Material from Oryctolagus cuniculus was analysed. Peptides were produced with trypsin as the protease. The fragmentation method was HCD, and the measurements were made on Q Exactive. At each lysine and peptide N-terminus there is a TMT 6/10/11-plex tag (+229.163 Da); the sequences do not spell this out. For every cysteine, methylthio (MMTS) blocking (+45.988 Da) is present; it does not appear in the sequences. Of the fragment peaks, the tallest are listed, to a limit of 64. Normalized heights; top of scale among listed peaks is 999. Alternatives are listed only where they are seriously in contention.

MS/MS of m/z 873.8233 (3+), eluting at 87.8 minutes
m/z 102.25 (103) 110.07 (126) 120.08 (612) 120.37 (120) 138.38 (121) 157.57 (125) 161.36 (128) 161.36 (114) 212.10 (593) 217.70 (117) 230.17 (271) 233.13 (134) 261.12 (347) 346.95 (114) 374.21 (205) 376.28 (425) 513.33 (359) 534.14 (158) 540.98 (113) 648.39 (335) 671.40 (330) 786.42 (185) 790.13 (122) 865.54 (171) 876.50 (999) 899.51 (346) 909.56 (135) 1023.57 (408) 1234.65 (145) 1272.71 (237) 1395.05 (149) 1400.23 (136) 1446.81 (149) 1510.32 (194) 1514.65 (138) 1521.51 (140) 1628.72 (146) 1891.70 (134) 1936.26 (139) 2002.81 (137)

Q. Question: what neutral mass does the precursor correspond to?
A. That works out to 2618.448 Da: (m/z − 1.00728) × 3.

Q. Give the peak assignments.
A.
ion	m/z
y1 +K	376.28
y2 +H	513.33
y4 +GT	671.40
y5 +D	786.42
y6 +I	899.51
y9 +PYL	1272.71
b4	648.39
b6 +LD	876.50
b7 +F	1023.57
b9 +PN	1234.65
int. PN	212.10
int. PY-CO	233.13
int. PY	261.12
int. LPY	374.21
immonium H	110.07
immonium F	120.08
whole tag	230.17

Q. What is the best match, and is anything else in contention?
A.
- FTLGLDFPNLPYLIDGTHK | near certain